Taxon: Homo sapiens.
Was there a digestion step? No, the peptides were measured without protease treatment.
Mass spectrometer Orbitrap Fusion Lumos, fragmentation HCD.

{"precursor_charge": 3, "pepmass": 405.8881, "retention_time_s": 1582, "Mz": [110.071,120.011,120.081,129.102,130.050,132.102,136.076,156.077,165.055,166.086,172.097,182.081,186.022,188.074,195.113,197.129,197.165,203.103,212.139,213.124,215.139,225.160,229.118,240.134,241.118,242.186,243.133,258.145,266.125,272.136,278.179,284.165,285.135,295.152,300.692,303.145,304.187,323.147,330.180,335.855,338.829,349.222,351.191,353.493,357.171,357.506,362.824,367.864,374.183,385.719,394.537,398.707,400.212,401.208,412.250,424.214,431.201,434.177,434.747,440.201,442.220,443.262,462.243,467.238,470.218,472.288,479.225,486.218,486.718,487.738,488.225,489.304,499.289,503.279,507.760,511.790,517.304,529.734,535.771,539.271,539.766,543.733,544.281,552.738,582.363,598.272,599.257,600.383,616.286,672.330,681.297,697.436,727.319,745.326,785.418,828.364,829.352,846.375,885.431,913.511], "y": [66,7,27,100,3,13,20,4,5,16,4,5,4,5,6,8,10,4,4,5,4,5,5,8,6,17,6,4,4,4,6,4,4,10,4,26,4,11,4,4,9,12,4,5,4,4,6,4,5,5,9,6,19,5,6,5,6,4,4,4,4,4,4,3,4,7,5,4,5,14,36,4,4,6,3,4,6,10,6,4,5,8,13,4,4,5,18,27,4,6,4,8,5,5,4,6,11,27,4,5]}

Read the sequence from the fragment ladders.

For precursor m/z 405.8881 and charge 3+: neutral mass 1214.642 Da.

From the C-terminus, the y series, with water plus one proton (19.018) as its origin:
y1 166.086: +147.068 = F
y2 303.145: +137.059 = H
y3 374.183: +71.038 = A
y4 431.201: +57.018 = G
y5 488.225: +57.024 = G
y6 616.286: +128.061 = Q
y7 745.326: +129.040 = E
y8 846.375: +101.049 = T
Final y -> MH+: 369.27 = an unassigned stretch

b-ion ladder, read starting at the N-terminus, from a single proton (1.007):
b2 242.186: +241.179 = possibly K + L/I
b? 913.511: +671.325 = an unassigned stretch
From the end of the b ladder to the whole peptide (MH+, less water): 284.13 = possibly F + H

Between the cleavages of b 242.186 and y 846.375, by the precursor mass: 128.10 = K

Sequence with mass gaps: [241.179]KTEQGGAHF.

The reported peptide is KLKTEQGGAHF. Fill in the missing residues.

Gap 241.179 -> KL (241.179)
Calculated mass 1214.641 Da; observed 1214.642 Da.

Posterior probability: 0.99
Peak identities: 110.071 (Imm-H) | 120.081 (Imm-F) | 166.086 (y1) | 225.160 (b2-NH3) | 242.186 (b2) | 266.125 (int. GAH) | 285.135 (y2-H2O) | 300.692 (b5++) | 303.145 (y2) | 323.147 (int. GGAH) | 374.183 (y3) | 400.212 (prec-NH3+++) | 431.201 (y4) | 479.225 (y9-NH3++) | 487.738 (y9++) | 488.225 (y5) | 535.771 (y10-NH3++) | 544.281 (y10++) | 582.363 (b5-H2O) | 599.257 (y6-NH3) | 616.286 (y6) | 727.319 (y7-H2O) | 745.326 (y7) | 828.364 (y8-H2O) | 829.352 (y8-NH3) | 846.375 (y8) | 913.511 (b9)